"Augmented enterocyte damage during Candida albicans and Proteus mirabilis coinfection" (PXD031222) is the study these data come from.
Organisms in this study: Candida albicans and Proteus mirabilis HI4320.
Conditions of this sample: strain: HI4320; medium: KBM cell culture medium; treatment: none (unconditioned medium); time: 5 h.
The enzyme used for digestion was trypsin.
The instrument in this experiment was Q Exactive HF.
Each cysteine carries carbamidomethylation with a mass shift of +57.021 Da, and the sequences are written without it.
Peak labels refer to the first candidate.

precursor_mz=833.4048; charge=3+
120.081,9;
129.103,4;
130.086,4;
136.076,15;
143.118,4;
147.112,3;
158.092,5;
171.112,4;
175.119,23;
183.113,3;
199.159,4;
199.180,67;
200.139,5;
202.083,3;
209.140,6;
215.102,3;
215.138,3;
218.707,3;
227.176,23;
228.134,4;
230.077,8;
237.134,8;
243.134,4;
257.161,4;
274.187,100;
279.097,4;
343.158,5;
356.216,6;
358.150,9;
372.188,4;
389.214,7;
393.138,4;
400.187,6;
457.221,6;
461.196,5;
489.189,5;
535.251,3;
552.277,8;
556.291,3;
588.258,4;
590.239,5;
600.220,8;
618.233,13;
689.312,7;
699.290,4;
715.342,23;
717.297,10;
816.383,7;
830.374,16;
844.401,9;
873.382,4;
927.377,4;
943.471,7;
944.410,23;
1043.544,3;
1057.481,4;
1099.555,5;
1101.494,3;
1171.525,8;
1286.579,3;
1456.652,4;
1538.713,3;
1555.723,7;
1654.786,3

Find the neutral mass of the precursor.
The neutral mass is 2497.193 Da, from (m/z − 1.00728) × 3.

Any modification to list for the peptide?
No, nothing to report.

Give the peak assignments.
ion	m/z
y(1) +R	175.12
y(2) +V	274.19
y(3) +D	389.21
y(4) +Y	552.28
y(5) +Y	715.34
y(6) +D	830.37
y(7) +N	944.41
y(8) +L	1057.48
y(9) +N	1171.53
y(10) +D	1286.58
y(12) +GI	1456.65
y(13) +V	1555.72
y(14) +V	1654.79
b(2) +LI	227.18
b(3) +E	356.22
b(7)	844.40
b(8) +V	943.47
b(10) +VG	1099.56
y(1)-NH3	158.09
y(2)-NH3	257.16
y(3)-NH3	372.19
y(4)-NH3	535.25
y(7)-NH3	927.38
y(13)-NH3	1538.71
a(2)	199.18
int(GI-CO)	143.12
int(GI)	171.11
int(NL-CO)	200.14
int(DN-CO)	202.08
int(HV-CO)	209.14
int(DV)	215.10
int(IE-CO)	215.14
int(NL)	228.13
int(DN)	230.08
int(HV)	237.13
int(IE)	243.13
int(DY)	279.10
int(IDN)	343.16
int(GYH)	358.15
int(NDY)	393.14
int(GYHV)	457.22
int(MGYH)	489.19
Imm-Y	136.08

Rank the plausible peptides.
{"LIEMGYHVVGIDNLNDYYDVR": "99%"}

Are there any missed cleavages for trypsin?
Missed sites: 0.

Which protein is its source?
Capsular biosynthesis protein CpsI (AM402_10870, A0AAN1EVL2, Proteus mirabilis), residues 20 to 40 (other genes whose proteins hold it: 2).

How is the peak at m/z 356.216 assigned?
What appears at m/z 356.216 is b(3), namely the first 3 residues (LIE), charge 1+.